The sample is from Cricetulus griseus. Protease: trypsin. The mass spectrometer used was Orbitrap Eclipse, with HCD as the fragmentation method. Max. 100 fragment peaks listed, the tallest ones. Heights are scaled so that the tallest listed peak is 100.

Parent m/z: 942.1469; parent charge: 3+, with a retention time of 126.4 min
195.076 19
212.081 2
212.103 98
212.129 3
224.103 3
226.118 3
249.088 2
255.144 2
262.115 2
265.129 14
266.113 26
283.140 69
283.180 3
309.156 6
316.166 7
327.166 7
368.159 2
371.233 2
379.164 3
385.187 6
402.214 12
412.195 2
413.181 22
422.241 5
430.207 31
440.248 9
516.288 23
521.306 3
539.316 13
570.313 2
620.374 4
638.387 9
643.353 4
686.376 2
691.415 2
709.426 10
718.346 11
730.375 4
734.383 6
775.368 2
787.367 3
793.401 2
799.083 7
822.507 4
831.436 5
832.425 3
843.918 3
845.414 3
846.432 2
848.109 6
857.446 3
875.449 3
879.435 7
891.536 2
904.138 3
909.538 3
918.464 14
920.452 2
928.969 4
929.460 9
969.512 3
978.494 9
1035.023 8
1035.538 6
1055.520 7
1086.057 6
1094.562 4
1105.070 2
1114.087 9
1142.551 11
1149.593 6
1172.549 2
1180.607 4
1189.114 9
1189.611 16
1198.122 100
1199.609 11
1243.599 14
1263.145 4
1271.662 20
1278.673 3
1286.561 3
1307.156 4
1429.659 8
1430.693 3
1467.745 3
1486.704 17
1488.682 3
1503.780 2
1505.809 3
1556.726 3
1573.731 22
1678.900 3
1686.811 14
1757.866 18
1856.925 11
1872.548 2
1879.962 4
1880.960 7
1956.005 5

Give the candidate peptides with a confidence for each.
NPAFPAGTIVVALSGWTSHSISDGNGLR (very strong)

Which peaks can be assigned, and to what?
y24^2 (1198.122), b2 (212.103), b3 (283.140), b4 (430.207), b3-NH3 (266.113), y5 (516.288), y15 (1573.731), b4-NH3 (413.181), y25^2 (1271.662), b2-NH3 (195.076), y17 (1757.866), y14 (1486.704), y24-NH3^2 (1189.611), b3-H2O (265.129), y16 (1686.811), y12 (1243.599), y9 (918.464), int(PAGTIV) (539.316), a4 (402.214), y7 (718.346), y11 (1142.551), y18 (1856.925), y19^2 (978.494), y24-H2O^2 (1189.114), y22^2 (1114.087), int(PAGTI) (440.248), y13 (1429.659), y20^2 (1035.023), y6^2 (316.166), y10 (1055.520), int(PAGT) (327.166), y17^2 (879.435), y23^2 (1149.593), y25^3 (848.109), y8 (831.436), y19 (1956.005), y18^2 (928.969), y25-NH3^2 (1263.145), y26^2 (1307.156), y19-H2O^2 (969.512), y15^2 (787.367), y16^2 (843.918), int(PAG) (226.118), y27^3 (904.138), y15-NH3 (1556.726), a3 (255.144), y22-H2O^2 (1105.070), b4-H2O (412.195), y18-NH3^2 (920.452)